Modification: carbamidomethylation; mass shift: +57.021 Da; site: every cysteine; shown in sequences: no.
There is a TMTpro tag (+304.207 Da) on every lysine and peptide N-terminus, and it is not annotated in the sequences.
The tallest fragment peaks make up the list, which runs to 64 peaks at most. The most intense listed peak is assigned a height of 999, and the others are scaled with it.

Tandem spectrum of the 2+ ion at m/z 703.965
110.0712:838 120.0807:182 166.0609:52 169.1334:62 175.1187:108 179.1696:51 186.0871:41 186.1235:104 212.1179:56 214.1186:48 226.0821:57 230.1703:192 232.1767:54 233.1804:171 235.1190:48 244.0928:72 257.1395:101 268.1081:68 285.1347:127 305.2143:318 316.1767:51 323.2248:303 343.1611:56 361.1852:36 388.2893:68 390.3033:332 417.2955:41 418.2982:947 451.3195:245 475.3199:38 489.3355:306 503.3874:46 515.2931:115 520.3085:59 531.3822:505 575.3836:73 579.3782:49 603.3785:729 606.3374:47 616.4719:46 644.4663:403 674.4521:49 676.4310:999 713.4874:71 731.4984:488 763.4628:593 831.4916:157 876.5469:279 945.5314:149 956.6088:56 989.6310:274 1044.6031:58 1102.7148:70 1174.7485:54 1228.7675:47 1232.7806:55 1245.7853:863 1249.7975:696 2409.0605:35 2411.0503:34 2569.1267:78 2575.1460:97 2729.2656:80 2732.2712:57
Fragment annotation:
m/z 451.3195: y1 +K
m/z 579.3782: y3 +GA
m/z 676.4310: y4 +P
m/z 763.4628: y5 +S
m/z 876.5469: y6 +I
m/z 989.6310: y7 +L
m/z 418.2982: b1 +I
m/z 531.3822: b2 +L
m/z 644.4663: b3 +I
m/z 731.4984: b4 +S
m/z 956.6088: b7 +PGA
m/z 713.4874: b4-H2O
m/z 390.3033: a1
m/z 503.3874: a2
m/z 616.4719: a3
m/z 305.2143: intact tag
Putative peptide: ILISPGAK (confidence 0.85)
Monoisotopic mass: 1405.9154 Da; Explained intensity: 45%; Order not fixed by the main ion series: G6-A7

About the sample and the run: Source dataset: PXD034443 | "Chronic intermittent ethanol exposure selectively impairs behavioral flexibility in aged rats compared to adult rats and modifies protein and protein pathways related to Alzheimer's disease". Species: Rattus norvegicus. Experimental condition: material: hippocampus; time: aged (70 weeks old at start); tmt mix: ethanol gavage and water gavage rats; fraction: 21. The proteins were cleaved with trypsin. The data come from Q Exactive HF.